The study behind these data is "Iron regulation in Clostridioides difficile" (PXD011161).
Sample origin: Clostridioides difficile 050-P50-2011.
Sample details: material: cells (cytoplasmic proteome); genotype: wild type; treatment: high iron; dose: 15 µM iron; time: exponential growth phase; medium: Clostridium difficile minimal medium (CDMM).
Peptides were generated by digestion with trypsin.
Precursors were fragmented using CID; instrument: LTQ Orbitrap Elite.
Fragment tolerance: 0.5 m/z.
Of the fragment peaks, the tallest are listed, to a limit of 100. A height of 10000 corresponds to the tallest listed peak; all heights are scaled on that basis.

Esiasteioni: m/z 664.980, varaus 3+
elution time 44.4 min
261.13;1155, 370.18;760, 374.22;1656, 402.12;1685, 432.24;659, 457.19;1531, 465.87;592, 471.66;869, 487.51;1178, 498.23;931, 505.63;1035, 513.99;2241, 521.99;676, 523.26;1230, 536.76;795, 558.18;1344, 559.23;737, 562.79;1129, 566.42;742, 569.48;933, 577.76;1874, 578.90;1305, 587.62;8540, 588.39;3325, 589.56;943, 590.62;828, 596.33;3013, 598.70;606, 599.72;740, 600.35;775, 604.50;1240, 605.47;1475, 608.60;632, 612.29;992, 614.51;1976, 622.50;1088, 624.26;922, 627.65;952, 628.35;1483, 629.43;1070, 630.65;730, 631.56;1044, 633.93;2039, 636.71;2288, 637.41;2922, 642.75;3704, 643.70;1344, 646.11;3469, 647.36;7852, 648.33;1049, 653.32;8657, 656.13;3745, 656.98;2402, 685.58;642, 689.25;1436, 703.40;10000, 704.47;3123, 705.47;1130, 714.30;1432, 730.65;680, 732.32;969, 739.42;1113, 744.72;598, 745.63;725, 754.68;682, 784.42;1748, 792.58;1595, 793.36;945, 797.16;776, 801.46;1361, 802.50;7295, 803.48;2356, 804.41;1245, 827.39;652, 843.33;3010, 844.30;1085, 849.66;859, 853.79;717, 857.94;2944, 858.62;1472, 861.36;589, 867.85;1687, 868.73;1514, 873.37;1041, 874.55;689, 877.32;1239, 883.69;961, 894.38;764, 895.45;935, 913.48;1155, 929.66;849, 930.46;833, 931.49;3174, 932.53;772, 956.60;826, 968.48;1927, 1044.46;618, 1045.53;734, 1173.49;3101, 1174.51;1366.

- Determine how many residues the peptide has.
  Length: 17 residues.

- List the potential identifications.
  EEEKTDESNEVDTIINK, 0.99

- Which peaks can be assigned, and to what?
  y6: 703.40
y7: 802.50
b11^2+: 646.11
y8: 931.49
y6 13C: 704.47
b10^2+: 596.33
b7-18: 843.33
y7-18: 784.42
y15^2+: 867.85
y3: 374.22
b6-18: 714.30
y4: 487.51
y2: 261.13
y13^2+: 739.42
b7-18 13C: 844.30
y11^2+: 631.56
b6: 732.32
b4-18: 498.23
b5-17: 600.35
b3-18: 370.18
y9: 1045.53
b9-18: 1044.46
b7: 861.36

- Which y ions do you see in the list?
  y2, y3, y4, y6, y7, y8, y9, y11, y13 and y15.

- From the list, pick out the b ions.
  b6, b7, b10 and b11.

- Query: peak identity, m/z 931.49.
  Ion: y8. m/z: 931.49. Corresponds to the last 8 residues (EVDTIINK), charge 1+.

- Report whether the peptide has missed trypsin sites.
  The sequence shows 1: after K4.